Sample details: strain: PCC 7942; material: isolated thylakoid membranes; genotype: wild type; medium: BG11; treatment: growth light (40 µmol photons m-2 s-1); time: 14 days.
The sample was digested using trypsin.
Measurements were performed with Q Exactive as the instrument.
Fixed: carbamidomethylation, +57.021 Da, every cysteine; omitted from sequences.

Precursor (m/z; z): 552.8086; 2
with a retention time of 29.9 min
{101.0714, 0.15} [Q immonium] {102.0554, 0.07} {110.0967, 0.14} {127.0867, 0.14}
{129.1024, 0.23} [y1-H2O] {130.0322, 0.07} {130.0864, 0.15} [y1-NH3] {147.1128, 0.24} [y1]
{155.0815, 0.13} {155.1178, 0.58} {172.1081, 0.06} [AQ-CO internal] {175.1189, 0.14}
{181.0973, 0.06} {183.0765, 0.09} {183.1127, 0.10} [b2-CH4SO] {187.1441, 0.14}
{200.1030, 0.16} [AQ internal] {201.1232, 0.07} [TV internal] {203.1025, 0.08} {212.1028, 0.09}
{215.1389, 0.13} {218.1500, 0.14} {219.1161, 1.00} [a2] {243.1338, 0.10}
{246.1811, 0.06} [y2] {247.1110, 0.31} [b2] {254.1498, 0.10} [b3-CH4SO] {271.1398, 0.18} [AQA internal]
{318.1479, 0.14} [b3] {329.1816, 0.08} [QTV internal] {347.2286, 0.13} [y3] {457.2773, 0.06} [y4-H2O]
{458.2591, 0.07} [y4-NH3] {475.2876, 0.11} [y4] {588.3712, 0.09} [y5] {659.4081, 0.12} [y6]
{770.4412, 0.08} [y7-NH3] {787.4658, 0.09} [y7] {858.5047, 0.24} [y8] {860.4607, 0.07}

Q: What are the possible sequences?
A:
- M[+15.9949]VAQAIQTVK (very strong)

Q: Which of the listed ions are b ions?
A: b2 and b3.